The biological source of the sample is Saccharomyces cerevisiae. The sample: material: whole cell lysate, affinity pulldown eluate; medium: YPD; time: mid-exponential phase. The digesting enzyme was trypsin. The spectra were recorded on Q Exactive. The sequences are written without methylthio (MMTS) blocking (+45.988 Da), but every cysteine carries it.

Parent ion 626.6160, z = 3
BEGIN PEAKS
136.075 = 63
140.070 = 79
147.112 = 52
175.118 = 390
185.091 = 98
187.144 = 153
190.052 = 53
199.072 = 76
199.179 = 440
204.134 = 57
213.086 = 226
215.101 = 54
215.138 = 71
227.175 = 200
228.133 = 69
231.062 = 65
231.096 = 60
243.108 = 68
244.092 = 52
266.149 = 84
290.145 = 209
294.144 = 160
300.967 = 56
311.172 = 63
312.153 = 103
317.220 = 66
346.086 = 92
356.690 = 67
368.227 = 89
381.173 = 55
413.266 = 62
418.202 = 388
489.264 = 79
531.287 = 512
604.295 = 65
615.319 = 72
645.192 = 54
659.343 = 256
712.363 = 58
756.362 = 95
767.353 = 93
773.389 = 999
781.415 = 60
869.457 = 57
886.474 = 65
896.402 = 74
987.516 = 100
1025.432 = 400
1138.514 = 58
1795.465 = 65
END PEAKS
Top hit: ETVDDDSETLNQLQDR
Confidence in the match: firm, 99%
Precursor mass error: -1.3 ppm | Bonds covered: 9 of 15 | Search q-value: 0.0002 | Species: Saccharomyces cerevisiae | Order not shown by the fragments: E1-T2, V3-E8
Peak annotations:
y1: 175.118
y2: 290.145
y3: 418.202
y4: 531.287
y4++: 266.149
y5: 659.343
y6: 773.389
y7: 886.474
y8: 987.516
b2: 231.096
y6-NH3: 756.362
b2-H2O: 213.086
b3-H2O: 312.153
TL-CO internal: 187.144
VD internal: 215.101
TL internal: 215.138
LN internal: 228.133
DD internal: 231.062
NQ internal: 243.108
QD internal: 244.092
DDD internal: 346.086